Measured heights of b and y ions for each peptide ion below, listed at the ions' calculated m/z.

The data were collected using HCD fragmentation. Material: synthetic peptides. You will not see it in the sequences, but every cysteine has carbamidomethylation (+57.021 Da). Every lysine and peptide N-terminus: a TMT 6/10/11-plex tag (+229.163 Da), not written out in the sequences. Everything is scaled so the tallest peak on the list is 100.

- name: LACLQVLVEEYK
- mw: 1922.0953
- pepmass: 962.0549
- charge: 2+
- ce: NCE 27
m/z	rel_int	assignment
343.254	84.0	b1
376.276	56.0	y1
414.291	72.0	b2
539.339	85.0	y2
574.322	51.0	b3
668.382	60.0	y3
687.406	59.0	b4
797.424	93.0	y4
815.465	73.0	b5
896.493	78.0	y5
914.533	100.0	b6
1009.577	96.0	y6
1027.617	81.0	b7
1108.645	47.0	y7
1126.686	55.0	b8
1236.704	33.0	y8
1255.728	39.0	b9
1349.788	23.0	y9
1384.771	39.0	b10
1509.818	25.0	y10
1547.834	16.0	b11
1580.856	24.0	y11
$$$$

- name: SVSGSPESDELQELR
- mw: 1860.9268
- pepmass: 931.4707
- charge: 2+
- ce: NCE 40
m/z	rel_int	assignment
175.119	74.0	y1
288.203	71.0	y2
317.202	100.0	b1
416.271	38.0	b2
417.246	9.0	y3
503.303	31.0	b3
545.304	9.0	y4
560.324	33.0	b4
647.356	73.0	b5
658.388	32.0	y5
787.431	63.0	y6
873.452	15.0	b7
902.458	5.0	y7
960.484	5.0	b8
989.490	18.0	y8
1075.510	23.0	b9
1118.532	3.0	y9
1204.553	17.0	b10
1215.585	16.0	y10
1302.617	4.0	y11
1317.637	3.0	b11
1359.639	7.0	y12
1445.696	1.0	b12
1446.671	10.0	y13
1545.739	3.0	y14
$$$$

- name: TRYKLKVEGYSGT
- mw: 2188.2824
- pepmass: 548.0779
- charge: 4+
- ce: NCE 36
m/z	rel_int	assignment
120.066	100.0	y1
177.087	28.6	y2
569.369	42.8	b8(3+)
588.376	71.4	b9(3+)
642.731	85.7	b10(3+)
671.742	85.7	b11(3+)
690.749	85.7	b12(3+)
$$$$

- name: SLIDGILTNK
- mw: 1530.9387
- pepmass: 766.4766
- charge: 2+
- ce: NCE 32
m/z	rel_int	assignment
317.202	22.0	b1
376.276	19.0	y1
430.286	35.0	b2
490.319	18.0	y2
543.370	30.0	b3
591.366	30.0	y3
658.397	100.0	b4
704.450	34.0	y4
715.419	17.0	b5
817.534	6.0	y5
828.503	29.0	b6
874.556	81.0	y6
941.587	18.0	b7
989.583	31.0	y7
1042.635	7.0	b8
1102.667	16.0	y8
1156.677	5.0	b9
1215.751	8.0	y9
$$$$

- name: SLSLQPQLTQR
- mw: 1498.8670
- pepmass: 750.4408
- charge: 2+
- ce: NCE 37
m/z	rel_int	assignment
175.119	41.0	y1
303.178	9.0	y2
317.202	48.0	b1
404.225	10.0	y3
430.286	29.0	b2
517.318	65.0	b3
630.402	47.0	b4
645.368	3.0	y5
742.421	59.0	y6
758.461	100.0	b5
855.514	2.0	b6
870.479	13.0	y7
983.572	25.0	b7
1070.595	25.0	y9
1096.656	4.0	b8
1183.679	14.0	y10
1197.704	2.0	b9
$$$$

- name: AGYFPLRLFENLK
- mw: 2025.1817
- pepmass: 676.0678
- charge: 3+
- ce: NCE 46
m/z	rel_int	assignment
120.081	46.0	imm. F
301.207	21.0	b1
302.205	3.0	y3(2+)
358.229	31.0	b2
376.276	50.0	y1
489.360	17.0	y2
517.803	6.0	b7(2+)
521.292	76.0	b3
603.403	21.0	y3
668.361	100.0	b4
679.922	5.0	y9(2+)
712.400	9.0	b10(2+)
732.445	15.0	y4
765.413	5.0	b5
769.422	7.0	b11(2+)
878.497	10.0	b6
879.514	17.0	y5
992.598	7.0	y6
$$$$